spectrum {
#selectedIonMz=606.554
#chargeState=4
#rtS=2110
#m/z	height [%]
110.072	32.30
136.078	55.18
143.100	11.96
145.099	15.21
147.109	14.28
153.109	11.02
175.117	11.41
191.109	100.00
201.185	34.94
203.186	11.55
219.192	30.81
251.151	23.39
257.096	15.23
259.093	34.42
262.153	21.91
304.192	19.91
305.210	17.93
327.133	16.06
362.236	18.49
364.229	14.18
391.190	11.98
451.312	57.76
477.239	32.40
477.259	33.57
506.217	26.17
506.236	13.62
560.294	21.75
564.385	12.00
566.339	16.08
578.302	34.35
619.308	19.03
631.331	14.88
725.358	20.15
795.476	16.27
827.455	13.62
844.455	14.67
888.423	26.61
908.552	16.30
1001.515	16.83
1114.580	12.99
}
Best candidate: (itraq8)-GDTFYIIHINPNDLDESR (0.99)
Modifications: an iTRAQ 8-plex tag on the N-terminus | Explained intensity: 40% | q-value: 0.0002 | Organism: Arachis hypogaea | Order not shown by the fragments: F4-Y5, H8-D13
Fragment ions: 110.072 [Imm-H]; 136.078 [Imm-Y]; 175.117 [y1]; 262.153 [y2]; 305.210 [cleaved tag]; 362.236 [b1]; 364.229 [int(IIH)]; 391.190 [y3]; 477.259 [b2]; 506.217 [y4]; 560.294 [b3-H2O]; 578.302 [b3]; 619.308 [y5]; 888.423 [b5]; 1001.515 [b6]; 1114.580 [b7]

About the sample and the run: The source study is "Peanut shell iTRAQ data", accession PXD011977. Sample origin: Arachis hypogaea. Sample details: run type: fraction series; material: shell; extract: high-pH reversed-phase peptide fraction; itraq channels: mixed treatment conditions. Protease used: trypsin. MS/MS acquired on TripleTOF 5600.